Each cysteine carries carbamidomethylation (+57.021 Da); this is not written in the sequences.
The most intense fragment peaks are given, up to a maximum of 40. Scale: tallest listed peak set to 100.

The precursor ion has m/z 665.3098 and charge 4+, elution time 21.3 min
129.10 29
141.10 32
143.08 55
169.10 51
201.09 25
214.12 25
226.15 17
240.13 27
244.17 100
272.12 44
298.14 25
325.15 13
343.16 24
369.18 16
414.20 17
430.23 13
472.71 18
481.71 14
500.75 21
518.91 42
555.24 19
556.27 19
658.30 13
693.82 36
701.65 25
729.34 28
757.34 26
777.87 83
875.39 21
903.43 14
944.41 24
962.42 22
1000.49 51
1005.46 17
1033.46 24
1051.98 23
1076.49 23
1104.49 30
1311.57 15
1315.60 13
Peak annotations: {"y2": 244.17, "y4": 430.23, "y9": 1000.49, "y9^2": 500.75, "y12": 1315.60, "y12^2": 658.30, "y13^2": 693.82, "y14^2": 729.34, "y15^2": 777.87, "y15^3": 518.91, "y21^2": 1051.98, "y21^3": 701.65, "b2": 143.08, "b3": 272.12, "b4": 343.16, "b5": 414.20, "b10": 875.39, "b11": 962.42, "b12": 1033.46, "b13": 1104.49, "y1-18": 129.10, "y2-18": 226.15, "b4-18": 325.15, "b11-18": 944.41, "a12": 1005.46, "a13": 1076.49, "int. AP-28": 141.10, "int. AP": 169.10, "int. AE": 201.09, "int. AAA": 214.12, "int. AAP": 240.13, "int. PAAGEE": 555.24}
Top candidate: AAEAAAAPAESAAPAAGEEPSKEEGEPK, carrying a sodium ion in place of a proton (+21.982 Da) at an undetermined site, probability 90%
From protein: Brain acid soluble protein 1 (BASP1, P80723)
Protein positions: 122-149
Organism: Homo sapiens
Neutral mass: 2657.210 Da

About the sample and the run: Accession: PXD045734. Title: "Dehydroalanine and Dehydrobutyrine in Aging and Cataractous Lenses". The sample was prepared from Homo sapiens. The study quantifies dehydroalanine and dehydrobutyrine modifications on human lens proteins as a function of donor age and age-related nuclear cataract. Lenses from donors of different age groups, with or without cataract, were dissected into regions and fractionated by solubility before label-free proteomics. Recorded for this sample: material: lens fiber cells; extract: urea-insoluble fraction. Digest: trypsin. Spectra were acquired by HCD fragmentation; the instrument was Q Exactive.